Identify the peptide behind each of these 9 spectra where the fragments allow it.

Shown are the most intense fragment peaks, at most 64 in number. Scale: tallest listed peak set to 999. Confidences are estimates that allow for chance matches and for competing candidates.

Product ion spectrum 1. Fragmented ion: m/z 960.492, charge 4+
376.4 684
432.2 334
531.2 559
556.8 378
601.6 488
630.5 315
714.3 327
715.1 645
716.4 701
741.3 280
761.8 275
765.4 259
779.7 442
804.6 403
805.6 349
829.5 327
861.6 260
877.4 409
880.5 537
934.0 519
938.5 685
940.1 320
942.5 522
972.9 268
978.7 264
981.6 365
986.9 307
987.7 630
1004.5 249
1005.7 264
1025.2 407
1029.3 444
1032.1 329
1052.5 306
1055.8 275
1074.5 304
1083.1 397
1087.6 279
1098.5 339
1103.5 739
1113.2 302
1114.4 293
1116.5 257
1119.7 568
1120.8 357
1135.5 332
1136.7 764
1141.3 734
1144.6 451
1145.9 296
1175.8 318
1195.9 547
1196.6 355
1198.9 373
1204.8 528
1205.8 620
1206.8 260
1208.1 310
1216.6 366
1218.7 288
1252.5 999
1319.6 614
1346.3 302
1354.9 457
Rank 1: (tmt)-ASGASILSTLANLEGEETFEVTMLGQAEEVVQER with an M+1 precursor - strong
Precursor neutral mass: 3837.939 Da (M+1 peak)
Order not shown by the fragments: A1-I6, S8-L10, A11-L13, G15-T18, F19-L24, Q26-E29, Q32-R34
Labelled peaks: y3 = 432.2, y4 = 531.2, y5 = 630.5, y9 = 1087.6, y10 = 1144.6, y20^2 = 1141.3, y21^2 = 1205.8, y24^2 = 1354.9, b6 = 716.4, b7 = 829.5, b18^2 = 987.7, y6-H2O = 741.3, b18-H2O^2 = 978.7, b20-H2O^2 = 1116.5

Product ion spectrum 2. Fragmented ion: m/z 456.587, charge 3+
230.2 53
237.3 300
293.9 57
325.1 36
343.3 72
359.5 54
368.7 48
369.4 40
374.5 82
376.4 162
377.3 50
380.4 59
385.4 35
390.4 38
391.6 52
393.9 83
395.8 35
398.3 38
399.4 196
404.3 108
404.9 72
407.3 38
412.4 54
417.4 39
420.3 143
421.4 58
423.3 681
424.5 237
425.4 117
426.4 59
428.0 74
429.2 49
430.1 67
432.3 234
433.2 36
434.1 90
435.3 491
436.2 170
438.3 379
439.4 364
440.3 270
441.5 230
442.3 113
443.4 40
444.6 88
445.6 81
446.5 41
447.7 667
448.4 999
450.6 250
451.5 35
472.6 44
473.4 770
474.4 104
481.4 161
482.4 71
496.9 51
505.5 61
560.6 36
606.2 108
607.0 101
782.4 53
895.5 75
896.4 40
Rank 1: unassigned
Precursor neutral mass: 1366.739 Da

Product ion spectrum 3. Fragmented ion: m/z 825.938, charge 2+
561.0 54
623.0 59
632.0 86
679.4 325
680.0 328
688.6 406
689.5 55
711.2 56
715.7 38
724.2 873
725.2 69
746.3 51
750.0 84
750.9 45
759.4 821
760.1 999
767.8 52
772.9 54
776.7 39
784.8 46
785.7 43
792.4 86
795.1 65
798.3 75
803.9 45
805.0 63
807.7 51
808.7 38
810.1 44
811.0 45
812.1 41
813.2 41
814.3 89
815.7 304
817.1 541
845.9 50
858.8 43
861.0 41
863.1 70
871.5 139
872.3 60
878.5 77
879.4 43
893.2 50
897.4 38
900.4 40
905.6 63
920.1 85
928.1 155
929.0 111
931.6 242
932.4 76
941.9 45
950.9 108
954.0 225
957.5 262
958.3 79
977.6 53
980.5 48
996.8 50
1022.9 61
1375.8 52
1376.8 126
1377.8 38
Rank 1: (tmt)-YVNWIQQTIAAN(deam) - very weak; alternatively (tmt)-YVNWIQQ(deam)TIAAN - very weak; alternatively (tmt)-YVNWIQ(deam)QTIAAN - very weak
Positional isomers that this scan does not fully resolve.
Precursor neutral mass: 1649.861 Da
Labelled peaks (best match): y7 = 746.3, b4 = 792.4, b5 = 905.6, b9 = 1375.8, prec-H2O^2 = 817.1

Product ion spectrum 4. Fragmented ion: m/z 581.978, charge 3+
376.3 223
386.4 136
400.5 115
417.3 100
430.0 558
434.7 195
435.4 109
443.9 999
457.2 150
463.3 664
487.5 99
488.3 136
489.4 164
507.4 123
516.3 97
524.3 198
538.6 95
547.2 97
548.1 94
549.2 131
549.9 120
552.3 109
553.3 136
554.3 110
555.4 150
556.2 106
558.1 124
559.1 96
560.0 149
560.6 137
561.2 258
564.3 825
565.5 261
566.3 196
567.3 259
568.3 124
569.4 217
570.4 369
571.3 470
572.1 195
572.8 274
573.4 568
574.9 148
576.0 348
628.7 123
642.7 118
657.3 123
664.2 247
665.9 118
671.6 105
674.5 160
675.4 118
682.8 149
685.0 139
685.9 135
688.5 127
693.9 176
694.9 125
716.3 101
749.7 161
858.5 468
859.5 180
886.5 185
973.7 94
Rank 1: (tmt)-AHN(deam)AFDPSSVLLSR - strong
Precursor neutral mass: 1742.912 Da
Order not shown by the fragments: A1-N3, A4-F5, P7-S8, S9-V10, L11-R14
Labelled peaks: y4 = 488.3, y6 = 674.5, y8 = 858.5, y8^2 = 430.0, y9 = 973.7, y9^2 = 487.5, b3 = 553.3, b5^2 = 386.4, b6 = 886.5, b6^2 = 443.9, b9-H2O^2 or y5-NH3 = 570.4, prec-H2O^3 = 576.0, y8 iso1 = 859.5

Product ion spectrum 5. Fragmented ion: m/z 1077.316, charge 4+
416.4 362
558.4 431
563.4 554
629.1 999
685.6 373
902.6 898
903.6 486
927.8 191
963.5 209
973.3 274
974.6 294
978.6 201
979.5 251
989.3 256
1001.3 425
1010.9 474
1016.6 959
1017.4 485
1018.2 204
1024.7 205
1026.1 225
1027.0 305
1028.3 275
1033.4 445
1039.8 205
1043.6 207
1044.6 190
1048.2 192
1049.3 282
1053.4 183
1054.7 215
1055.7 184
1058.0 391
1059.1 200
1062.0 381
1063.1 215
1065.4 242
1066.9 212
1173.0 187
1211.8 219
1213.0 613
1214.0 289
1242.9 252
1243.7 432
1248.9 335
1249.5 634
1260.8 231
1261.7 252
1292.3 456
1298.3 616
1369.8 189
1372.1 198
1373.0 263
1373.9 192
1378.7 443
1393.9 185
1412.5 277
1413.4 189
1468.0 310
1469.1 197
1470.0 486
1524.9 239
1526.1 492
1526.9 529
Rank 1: (tmt)-TNIPFLQNVLNNQQFLAGTVDTQFIDENPELFQLR - strong
Precursor neutral mass: 4305.235 Da
Order not shown by the fragments: T1-I3, P4-Q7, N8-V9, N12-G18, T19-Q23, F24-I25, D26-E27, P29-L31, Q33-R35
Labelled peaks: y3 = 416.4, y4 = 563.4, y7 = 902.6, y8 = 1016.6, y10 = 1260.8, y17^2 = 1033.4, y24^2 = 1412.5, y26^2 = 1526.1, b3 = 558.4, b7 = 1043.6, b10 = 1369.8, b23^2 = 1393.9, b20-H2O^2 = 1213.0, y7 iso1 = 903.6, y8 iso1 = 1017.4

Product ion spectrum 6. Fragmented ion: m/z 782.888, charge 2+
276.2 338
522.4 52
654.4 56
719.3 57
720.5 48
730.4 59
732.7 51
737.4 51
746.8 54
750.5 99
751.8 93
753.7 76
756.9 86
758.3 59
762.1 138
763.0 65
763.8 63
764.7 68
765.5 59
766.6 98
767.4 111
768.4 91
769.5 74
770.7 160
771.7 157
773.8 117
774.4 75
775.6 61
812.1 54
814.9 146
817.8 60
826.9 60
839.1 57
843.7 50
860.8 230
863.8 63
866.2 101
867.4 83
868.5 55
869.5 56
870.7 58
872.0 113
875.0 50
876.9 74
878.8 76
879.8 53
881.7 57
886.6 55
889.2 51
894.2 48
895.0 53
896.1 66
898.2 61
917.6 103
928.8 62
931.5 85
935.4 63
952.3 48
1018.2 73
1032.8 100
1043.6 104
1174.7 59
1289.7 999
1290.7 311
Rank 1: (tmt)-NFYFLEMN(deam)TR - strong
Precursor neutral mass: 1563.761 Da
Order not shown by the fragments: N1-Y3, F4-E6, T9-R10
Labelled peaks: y2 = 276.2, y4 = 522.4, b3 = 654.4, b6 = 1043.6, b7 = 1174.7, b8 = 1289.7, a5 = 886.6, prec-H2O^2 = 773.8, b8 iso1 = 1290.7

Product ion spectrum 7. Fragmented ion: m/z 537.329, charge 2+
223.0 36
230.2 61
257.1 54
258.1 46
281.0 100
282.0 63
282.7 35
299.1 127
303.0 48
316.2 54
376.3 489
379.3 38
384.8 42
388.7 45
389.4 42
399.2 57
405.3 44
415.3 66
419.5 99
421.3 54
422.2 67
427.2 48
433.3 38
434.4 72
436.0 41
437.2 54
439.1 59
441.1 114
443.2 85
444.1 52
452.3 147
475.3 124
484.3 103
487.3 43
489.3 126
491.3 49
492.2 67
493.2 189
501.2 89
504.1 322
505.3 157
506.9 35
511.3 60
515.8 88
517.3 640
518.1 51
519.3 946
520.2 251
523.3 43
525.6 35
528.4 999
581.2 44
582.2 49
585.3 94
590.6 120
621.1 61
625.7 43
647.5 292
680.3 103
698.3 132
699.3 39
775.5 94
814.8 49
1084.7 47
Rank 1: AVQQGTIK(tmt) - very strong
Precursor neutral mass: 1072.643 Da
Order not shown by the fragments: A1-V2
Labelled peaks: y1 = 376.3, y2 = 489.3, y4 = 647.5, y5 = 775.5, y6^2 = 452.3, b3 = 299.1, b4 = 427.2, b5 = 484.3, b6 = 585.3, b7 = 698.3, y6-H2O^2 = 443.2, b3-H2O = 281.0, b7-H2O = 680.3, a4 = 399.2, prec-H2O^2 = 528.4, b7 iso1 = 699.3

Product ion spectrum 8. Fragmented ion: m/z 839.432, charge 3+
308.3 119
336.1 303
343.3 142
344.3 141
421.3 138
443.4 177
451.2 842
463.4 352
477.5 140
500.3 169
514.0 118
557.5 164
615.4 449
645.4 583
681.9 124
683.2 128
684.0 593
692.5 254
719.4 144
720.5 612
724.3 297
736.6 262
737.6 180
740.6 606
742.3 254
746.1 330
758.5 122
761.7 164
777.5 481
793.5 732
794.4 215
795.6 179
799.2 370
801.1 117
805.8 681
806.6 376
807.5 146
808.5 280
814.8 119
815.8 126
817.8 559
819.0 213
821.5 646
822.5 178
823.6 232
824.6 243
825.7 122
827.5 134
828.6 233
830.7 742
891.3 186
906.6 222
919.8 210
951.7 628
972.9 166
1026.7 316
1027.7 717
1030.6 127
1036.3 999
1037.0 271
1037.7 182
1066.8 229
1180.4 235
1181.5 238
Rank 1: (tmt)-NRDPEGQPGGELMLGGTDSK(tmt) - very strong
Precursor neutral mass: 2515.274 Da
Termini: one end was not made by the enzyme
Order not shown by the fragments: N1-R2, P4-E5, G6-Q7, P8-E11, T17-D18, S19-K20
Labelled peaks: y2 = 463.4, y5 = 736.6, y6 = 793.5, y7 = 906.6, y8 = 1037.7, y13^2 = 746.1, y17^2 = 951.7, b2 = 500.3, b3 = 615.4, b3^2 = 308.3, b5^2 = 421.3, b7 = 1026.7, b7^2 = 514.0, b11^2 = 684.0, b12^2 = 740.6, b13^2 = 805.8, b15^2 = 891.3, b16^2 = 919.8, b18^2 = 1027.7, y14-H2O^2 = 801.1, y6 iso1 = 794.4

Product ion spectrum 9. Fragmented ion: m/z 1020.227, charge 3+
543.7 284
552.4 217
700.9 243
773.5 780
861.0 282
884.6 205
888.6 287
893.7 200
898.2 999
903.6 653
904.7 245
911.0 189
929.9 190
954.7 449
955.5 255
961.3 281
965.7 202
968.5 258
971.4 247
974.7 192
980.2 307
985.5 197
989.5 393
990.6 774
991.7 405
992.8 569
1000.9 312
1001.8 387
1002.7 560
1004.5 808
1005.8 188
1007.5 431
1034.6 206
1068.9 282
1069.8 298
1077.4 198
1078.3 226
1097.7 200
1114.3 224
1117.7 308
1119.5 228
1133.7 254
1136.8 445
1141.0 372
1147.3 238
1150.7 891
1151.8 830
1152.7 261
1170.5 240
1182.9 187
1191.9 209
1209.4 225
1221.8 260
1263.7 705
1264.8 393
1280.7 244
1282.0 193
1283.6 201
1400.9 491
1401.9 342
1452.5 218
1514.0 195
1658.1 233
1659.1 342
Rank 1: (tmt)-LSGSGSGLQSLTNILHLC(cam)SPLTSEK(tmt) with an M+1 precursor - strong
Precursor neutral mass: 3057.659 Da (M+1 peak)
Order not shown by the fragments: L1-L8, Q9-S10, L11-I14, P20-K25
Labelled peaks: y6 = 903.6, y7 = 990.6, y8 = 1150.7, y9 = 1263.7, y10 = 1400.9, y10^2 = 700.9, y11 = 1514.0, b8 = 888.6, b10^2 = 552.4, b15 = 1658.1, b16^2 = 898.2, b17^2 = 954.7, b18^2 = 1034.6, b19^2 = 1078.3, b20-H2O^2 = 1117.7, y6 iso1 = 904.7, y7 iso1 = 991.7, y9 iso1 = 1264.8, y10 iso1 = 1401.9

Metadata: The sample material stems from Mus musculus. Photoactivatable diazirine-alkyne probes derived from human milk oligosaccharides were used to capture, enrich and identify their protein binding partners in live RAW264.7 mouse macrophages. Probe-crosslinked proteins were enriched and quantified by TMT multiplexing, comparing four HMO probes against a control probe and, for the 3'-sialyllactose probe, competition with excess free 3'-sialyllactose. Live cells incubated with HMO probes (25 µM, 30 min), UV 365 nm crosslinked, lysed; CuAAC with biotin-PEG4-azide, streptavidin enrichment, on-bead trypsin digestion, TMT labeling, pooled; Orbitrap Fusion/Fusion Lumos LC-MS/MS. Digestion was done with trypsin. MS/MS fragmentation: CID. Fragments were measured at unit resolution, so match them within 0.5 m/z.